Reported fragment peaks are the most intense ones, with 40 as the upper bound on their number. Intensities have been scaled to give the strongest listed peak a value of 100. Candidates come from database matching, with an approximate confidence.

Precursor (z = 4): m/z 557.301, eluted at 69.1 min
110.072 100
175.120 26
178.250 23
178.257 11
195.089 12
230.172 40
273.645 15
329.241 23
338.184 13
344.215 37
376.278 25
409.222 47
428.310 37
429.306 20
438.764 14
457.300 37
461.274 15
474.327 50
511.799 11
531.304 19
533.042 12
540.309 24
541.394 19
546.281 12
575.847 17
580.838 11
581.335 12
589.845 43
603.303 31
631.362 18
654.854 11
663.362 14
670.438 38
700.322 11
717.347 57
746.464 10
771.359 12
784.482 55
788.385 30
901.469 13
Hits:
1. [TMT6plex]-VVIENHTGVM[Oxidation]LANGHAYR 99%
Modifications: a TMT 6/10/11-plex tag on the N-terminus and oxidation on M10; Molecular formula: C94[13C]4H157N28[15N]O28S; Calculated monoisotopic mass: 2225.1578 Da; Backbone bonds with an ion: 17 of 17; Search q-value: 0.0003; Observed mass: 2225.175 Da; Stretches of unproven order: none
Labelled peaks:
y1 175.12
y2 338.18
y3 409.22
y4 546.28
y4++ 273.65
y5 603.30
y6 717.35
y7 788.39
y8 901.47
b1 329.24
b2 428.31
b3 541.39
b4 670.44
b5 784.48
b6++ 461.27
b7++ 511.80
b8++ 540.31
b9++ 589.85
b10++ 663.36
y6-NH3 700.32
y7-NH3 771.36
b8-H2O++ 531.30
b9-H2O++ 580.84
b9-NH3++ 581.34
b10-NH3++ 654.85
int. GH 195.09
H immonium 110.07
whole tag 230.17

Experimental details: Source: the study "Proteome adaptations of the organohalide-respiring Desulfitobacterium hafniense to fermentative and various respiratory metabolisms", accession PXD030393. Taxonomy: Desulfitobacterium hafniense DCB-2. Enzyme: trypsin. The measurements used Orbitrap Fusion Lumos as the mass spectrometer and HCD for fragmentation.